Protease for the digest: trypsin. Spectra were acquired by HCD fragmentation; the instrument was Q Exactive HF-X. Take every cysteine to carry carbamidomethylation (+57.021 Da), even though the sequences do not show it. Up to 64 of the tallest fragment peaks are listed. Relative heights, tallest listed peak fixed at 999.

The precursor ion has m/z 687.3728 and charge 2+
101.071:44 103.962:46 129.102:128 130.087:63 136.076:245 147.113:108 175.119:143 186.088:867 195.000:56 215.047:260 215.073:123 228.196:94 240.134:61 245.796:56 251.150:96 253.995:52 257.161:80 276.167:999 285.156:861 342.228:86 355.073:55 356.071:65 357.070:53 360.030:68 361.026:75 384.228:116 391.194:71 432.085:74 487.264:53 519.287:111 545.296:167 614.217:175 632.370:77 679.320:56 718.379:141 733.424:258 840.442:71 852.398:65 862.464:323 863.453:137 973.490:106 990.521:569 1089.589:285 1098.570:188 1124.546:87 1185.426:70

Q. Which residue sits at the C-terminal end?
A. That is arginine (R).

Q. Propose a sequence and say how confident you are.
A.
1. ANVVQETLKDTR: confident

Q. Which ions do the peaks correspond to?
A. 175.119: y1, 276.167: y2, 391.194: y3, 519.287: y4, 632.370: y5, 733.424: y6, 862.464: y7, 990.521: y8, 1089.589: y9, 545.296: y9++, 186.088: b2, 285.156: b3, 384.228: b4, 1098.570: b10, 973.490: y8-NH3, 257.161: a3, 101.071: Q immonium

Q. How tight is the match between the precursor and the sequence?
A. Theoretical m/z 687.3728; mass error 0.0 ppm.

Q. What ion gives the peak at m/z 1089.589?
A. The ion y9 accounts for m/z 1089.589: the last 9 residues (VQETLKDTR), charge 1+.

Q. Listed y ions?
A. y1, y2, y3, y4, y5, y6, y7, y8 and y9.

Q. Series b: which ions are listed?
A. b2, b3, b4 and b10.